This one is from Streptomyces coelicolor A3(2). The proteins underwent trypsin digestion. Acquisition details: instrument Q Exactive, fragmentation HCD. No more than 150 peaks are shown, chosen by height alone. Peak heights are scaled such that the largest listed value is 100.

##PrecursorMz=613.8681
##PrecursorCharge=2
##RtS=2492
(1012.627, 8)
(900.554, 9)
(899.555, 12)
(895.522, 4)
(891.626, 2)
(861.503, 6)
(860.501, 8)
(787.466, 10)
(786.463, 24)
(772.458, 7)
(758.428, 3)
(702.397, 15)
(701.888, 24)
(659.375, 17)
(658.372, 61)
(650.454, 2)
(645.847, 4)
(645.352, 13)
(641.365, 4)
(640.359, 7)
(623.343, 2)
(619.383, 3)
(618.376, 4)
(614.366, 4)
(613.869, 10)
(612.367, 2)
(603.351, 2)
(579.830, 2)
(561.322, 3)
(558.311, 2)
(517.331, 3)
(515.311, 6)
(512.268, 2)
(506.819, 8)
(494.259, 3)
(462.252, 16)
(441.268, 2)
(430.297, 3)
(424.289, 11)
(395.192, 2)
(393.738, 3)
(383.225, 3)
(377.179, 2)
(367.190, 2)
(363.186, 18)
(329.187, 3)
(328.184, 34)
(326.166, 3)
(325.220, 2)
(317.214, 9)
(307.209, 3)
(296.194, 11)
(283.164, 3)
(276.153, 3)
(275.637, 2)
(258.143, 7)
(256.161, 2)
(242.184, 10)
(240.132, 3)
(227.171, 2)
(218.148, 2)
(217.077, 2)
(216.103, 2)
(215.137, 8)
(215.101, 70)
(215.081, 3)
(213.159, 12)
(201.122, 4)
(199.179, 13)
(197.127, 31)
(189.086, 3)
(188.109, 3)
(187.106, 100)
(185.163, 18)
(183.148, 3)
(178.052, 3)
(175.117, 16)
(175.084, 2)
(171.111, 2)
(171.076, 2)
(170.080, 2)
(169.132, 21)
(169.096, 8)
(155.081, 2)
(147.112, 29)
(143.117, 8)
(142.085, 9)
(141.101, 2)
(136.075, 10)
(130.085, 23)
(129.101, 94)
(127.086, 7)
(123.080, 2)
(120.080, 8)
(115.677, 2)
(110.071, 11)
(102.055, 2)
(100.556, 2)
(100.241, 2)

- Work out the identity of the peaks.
  102.055 → Imm-E
129.101 → y1-18
130.085 → y1-17
147.112 → y1
169.132 → internal PV-28
185.163 → internal VL-28
187.106 → a2
188.109 → a2 13C
197.127 → internal PV
199.179 → internal LL-28
213.159 → internal VL
215.101 → b2
216.103 → b2 13C
227.171 → internal LL
242.184 → internal LK
258.143 → y2-18
276.153 → y2
296.194 → internal PVV
325.220 → internal KPV
328.184 → b3
329.187 → b3 13C
363.186 → y3
383.225 → internal PVVS
393.738 → y7^2
424.289 → internal KPVV
441.268 → b4
462.252 → y4
506.819 → y9^2
512.268 → internal PVVSE
561.322 → y5
613.869 → precursor^2
614.366 → precursor^2 13C
640.359 → y6-18
641.365 → y6-18 13C
658.372 → y6
659.375 → y6 13C
786.463 → y7
787.466 → y7 13C
899.555 → y8
900.554 → y8 13C
1012.627 → y9

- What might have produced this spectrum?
  #1 DVLLKPVVSEK (firm)

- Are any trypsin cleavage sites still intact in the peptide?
  No, none.

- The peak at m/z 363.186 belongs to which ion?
  The peak at m/z 363.186 is y3: the last 3 residues (SEK), charge 1+.

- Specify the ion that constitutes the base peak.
  The m/z 187.106 peak is a2, meaning the first 2 residues (DV), charge 1+, minus CO.